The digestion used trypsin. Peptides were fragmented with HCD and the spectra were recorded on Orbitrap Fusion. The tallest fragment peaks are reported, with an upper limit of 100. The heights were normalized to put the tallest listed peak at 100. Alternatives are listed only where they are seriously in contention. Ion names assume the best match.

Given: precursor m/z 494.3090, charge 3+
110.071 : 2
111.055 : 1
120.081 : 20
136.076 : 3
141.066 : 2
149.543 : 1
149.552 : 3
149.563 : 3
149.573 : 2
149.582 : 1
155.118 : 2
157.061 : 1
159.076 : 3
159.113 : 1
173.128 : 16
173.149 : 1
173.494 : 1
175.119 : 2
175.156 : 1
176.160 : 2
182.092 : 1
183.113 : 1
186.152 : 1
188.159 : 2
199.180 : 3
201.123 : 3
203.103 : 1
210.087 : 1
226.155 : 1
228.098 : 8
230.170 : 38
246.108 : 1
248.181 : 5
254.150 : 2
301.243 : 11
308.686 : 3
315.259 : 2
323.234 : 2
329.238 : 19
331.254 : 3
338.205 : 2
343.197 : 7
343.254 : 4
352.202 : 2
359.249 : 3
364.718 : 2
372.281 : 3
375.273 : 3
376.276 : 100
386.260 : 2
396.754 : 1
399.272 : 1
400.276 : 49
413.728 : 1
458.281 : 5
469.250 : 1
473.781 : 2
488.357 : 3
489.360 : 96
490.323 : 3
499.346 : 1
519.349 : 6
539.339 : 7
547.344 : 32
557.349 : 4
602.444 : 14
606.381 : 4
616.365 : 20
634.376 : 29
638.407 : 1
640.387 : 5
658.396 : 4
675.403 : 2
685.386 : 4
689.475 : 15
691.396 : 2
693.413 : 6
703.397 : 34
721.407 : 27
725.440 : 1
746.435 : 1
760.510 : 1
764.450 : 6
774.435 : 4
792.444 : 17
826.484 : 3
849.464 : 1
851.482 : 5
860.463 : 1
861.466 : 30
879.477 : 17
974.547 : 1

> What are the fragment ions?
{"376.28": "y1", "489.36": "y2", "602.44": "y3", "689.48": "y4", "760.51": "y5", "329.24": "b1", "400.28": "b2", "547.34": "b3", "634.38": "b4", "721.41": "b5", "792.44": "b6", "879.48": "b7", "359.25": "y1-NH3", "616.37": "b4-H2O", "703.40": "b5-H2O", "774.44": "b6-H2O", "861.47": "b7-H2O", "974.55": "b8-H2O", "301.24": "a1", "372.28": "a2", "519.35": "a3", "606.38": "a4", "693.41": "a5", "764.45": "a6", "851.48": "a7", "141.07": "SA-H2O internal", "159.08": "SA internal", "173.13": "SL-CO internal", "183.11": "SL-H2O internal", "201.12": "SL internal", "228.10": "SSA-H2O internal", "246.11": "SSA internal", "120.08": "imm. F", "230.17": "cleaved tag"}

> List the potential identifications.
(tmt)-VAFSSASLLK(tmt)
Match confidence: high, 99%

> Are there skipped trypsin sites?
No, none.

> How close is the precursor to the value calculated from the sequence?
From the calculated m/z, 494.3095, an error of -1.0 ppm follows.

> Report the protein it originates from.
Acyl-CoA thioesterase 9 (ACOT9, A0A8W4FG64), residues 260 to 269.

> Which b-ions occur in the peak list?
b1, b2, b3, b4, b5, b6 and b7.